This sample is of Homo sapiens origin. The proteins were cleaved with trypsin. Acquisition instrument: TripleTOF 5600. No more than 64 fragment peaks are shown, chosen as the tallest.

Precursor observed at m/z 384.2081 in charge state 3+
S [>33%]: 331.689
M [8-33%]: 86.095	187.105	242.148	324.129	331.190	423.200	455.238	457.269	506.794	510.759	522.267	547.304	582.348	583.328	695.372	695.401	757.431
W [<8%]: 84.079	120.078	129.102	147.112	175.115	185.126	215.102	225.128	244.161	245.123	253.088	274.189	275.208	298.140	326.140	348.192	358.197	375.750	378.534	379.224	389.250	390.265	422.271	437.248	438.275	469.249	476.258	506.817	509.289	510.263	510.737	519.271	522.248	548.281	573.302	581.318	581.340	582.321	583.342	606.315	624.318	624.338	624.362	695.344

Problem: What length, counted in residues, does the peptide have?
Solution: A total of 10 residues.

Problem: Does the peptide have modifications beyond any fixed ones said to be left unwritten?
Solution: No modification to report.

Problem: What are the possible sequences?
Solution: LQDVADSFKK
Reliability: 0.99

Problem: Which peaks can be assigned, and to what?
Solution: 86.095 = imm. L/I; 120.078 = imm. F; 129.102 = y1-H2O; 147.112 = y1; 242.148 = b2; 275.208 = y2; 348.192 = y6++; 378.534 = parent-NH3+++; 422.271 = y3; 455.238 = y8++; 510.263 = b5-NH3; 510.759 = y9-NH3++; 519.271 = y9++; 606.315 = y5-H2O; 624.338 = y5; 695.372 = y6

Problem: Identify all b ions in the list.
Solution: b2.

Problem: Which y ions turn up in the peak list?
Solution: y1, y2, y3, y5, y6, y8 and y9.

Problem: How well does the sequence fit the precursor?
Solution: The m/z calculates to 384.2083, so the error is -0.4 ppm.